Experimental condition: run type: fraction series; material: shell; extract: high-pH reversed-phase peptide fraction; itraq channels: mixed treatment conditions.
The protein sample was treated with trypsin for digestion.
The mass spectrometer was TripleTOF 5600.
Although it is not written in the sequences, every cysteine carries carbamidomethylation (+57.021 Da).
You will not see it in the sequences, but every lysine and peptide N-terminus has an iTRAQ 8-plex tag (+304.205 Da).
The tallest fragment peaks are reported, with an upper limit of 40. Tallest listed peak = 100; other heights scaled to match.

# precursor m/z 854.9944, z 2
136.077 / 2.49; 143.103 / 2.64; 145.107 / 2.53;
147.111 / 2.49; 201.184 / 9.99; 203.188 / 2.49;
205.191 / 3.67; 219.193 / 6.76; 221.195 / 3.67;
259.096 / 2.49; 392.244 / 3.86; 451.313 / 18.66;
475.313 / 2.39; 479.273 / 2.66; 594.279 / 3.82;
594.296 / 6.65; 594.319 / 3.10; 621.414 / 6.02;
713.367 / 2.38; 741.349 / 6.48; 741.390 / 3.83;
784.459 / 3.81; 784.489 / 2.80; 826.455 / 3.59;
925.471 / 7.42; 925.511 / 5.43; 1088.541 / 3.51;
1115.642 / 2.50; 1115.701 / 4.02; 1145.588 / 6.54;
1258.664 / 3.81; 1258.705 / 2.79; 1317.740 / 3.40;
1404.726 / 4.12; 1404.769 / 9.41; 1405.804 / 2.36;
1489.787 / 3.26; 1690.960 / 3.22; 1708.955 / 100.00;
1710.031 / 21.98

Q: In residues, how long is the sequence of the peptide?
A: Number of residues: 10.

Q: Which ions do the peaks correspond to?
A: 136.077 (Imm-Y) | 392.244 (b1+) | 451.313 (y1+) | 479.273 (b2+) | 594.296 (b3+) | 621.414 (y3+) | 784.489 (y4+) | 925.511 (b6+) | 1088.541 (b7+) | 1145.588 (b8+) | 1258.664 (b9+) | 1317.740 (y9+)

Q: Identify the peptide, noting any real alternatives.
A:
- SSDFLAYGIK [0.99]

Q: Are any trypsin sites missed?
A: Zero missed sites.

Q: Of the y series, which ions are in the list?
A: y1, y3, y4 and y9.

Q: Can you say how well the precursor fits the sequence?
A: Theoretical m/z = 854.9901, thus error = +5.0 ppm.